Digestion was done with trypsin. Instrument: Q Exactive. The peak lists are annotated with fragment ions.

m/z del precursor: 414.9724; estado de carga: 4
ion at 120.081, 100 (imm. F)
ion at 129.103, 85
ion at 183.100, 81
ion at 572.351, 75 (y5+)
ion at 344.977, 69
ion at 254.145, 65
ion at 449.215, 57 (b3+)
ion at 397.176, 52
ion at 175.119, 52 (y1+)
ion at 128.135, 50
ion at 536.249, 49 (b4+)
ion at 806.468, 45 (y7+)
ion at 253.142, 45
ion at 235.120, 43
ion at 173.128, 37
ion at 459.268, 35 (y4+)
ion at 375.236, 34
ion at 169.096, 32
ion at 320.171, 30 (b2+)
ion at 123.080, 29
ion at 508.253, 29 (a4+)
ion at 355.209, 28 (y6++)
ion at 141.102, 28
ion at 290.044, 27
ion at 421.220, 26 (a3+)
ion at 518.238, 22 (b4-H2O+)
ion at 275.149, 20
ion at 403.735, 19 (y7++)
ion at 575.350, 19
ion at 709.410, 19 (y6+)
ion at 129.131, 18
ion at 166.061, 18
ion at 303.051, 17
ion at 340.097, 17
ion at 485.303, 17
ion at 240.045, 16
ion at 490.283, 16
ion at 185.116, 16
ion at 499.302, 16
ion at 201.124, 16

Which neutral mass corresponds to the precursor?
The expression (m/z − 1.00728) × 4 evaluates to 1655.860 Da.

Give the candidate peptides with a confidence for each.
RYESPAFPHLNLGR (confidence 99%)

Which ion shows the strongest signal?
The peak at m/z 120.081 is assigned to imm. F, which represents the immonium ion of phenylalanine.

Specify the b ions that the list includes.
b2, b3 and b4.